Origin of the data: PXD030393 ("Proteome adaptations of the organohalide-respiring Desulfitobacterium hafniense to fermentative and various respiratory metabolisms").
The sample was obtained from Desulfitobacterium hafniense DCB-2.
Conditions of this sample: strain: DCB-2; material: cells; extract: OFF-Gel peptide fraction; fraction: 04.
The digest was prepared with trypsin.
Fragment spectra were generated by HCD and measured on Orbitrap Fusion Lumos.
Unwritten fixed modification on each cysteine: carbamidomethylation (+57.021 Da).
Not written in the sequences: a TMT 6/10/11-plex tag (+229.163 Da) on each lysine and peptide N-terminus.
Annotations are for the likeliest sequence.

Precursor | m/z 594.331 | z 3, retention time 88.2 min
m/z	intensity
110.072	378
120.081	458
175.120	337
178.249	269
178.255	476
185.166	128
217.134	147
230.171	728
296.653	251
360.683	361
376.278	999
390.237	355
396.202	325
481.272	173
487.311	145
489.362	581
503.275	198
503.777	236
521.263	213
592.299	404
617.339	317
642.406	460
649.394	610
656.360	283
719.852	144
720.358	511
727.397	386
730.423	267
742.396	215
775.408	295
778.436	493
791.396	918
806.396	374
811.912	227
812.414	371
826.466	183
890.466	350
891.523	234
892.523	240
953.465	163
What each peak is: y1 376.278, y2 489.362, y3 649.394, y4 778.436, y5 891.523, b3 521.263, b4 592.299, b5 720.358, b6 791.396, b7 890.466, b5-CH4SO 656.360, b6-CH4SO 727.397, b7-CH4SO 826.466, tag ion 230.171, y5 M+1 892.523
Possible peptides:
* M[Oxidation]SGAQAVIECLK: almost certain, 99%
Calculated monoisotopic mass: 1779.9629 Da
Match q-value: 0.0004
From protein: Acetolactate synthase (Dhaf_3617, B8FQU7)
Organism: Desulfitobacterium hafniense
Measured neutral mass: 1779.971 Da